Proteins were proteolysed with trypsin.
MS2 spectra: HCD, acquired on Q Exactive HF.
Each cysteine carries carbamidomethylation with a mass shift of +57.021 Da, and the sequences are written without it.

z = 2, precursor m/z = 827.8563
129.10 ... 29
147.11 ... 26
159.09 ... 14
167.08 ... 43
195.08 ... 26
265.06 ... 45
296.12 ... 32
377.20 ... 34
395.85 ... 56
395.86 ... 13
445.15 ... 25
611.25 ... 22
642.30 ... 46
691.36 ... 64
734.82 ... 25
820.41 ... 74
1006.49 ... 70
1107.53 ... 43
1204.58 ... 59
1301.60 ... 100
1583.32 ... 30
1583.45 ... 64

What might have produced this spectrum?
GEPS(ph)PTWESNITEK (99%)

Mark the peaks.
y1-H2O 129.10; y1 147.11; immonium W 159.09; int PS(ph) 265.06; y3 377.20; y6 691.36; y12(2+) 734.82; y7 820.41; y8 1006.49; y9 1107.53; y10 1204.58

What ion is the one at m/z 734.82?
The signal at m/z 734.82 is annotated y12(2+): the last 12 residues (PSPTWESNITEK), charge 2+.

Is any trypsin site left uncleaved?
There are none.

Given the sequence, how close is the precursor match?
The m/z should be 827.8535 in theory, so the error is +3.4 ppm.